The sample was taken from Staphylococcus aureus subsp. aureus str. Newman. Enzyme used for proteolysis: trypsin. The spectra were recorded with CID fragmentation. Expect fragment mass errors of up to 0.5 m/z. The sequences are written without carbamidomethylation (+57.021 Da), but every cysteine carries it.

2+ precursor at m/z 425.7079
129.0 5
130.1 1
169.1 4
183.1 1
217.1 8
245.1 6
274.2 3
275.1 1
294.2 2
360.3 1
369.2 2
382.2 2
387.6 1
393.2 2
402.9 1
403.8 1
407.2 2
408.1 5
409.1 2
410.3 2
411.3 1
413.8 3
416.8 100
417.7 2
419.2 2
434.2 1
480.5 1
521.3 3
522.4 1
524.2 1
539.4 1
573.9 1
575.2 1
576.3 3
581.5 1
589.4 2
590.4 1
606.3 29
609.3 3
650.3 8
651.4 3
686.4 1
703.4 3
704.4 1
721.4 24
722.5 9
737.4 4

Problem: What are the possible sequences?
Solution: IMGDASTR (secure, 99%)

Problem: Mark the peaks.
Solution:
| m/z | ion |
|---|---|
| 217.1 | a2 |
| 245.1 | b2 |
| 274.2 | a3 |
| 369.2 | y7 2+ |
| 416.8 | precursor-H2O 2+ |
| 589.4 | y6-NH3 |
| 606.3 | y6 |
| 737.4 | y7 |

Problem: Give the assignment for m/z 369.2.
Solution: m/z 369.2 is identified as y7 2+, representing the last 7 residues (MGDASTR), charge 2+.

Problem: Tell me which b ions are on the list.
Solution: b2.

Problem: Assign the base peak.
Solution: Identity of m/z 416.8: precursor-H2O 2+ - the whole peptide after loss of water.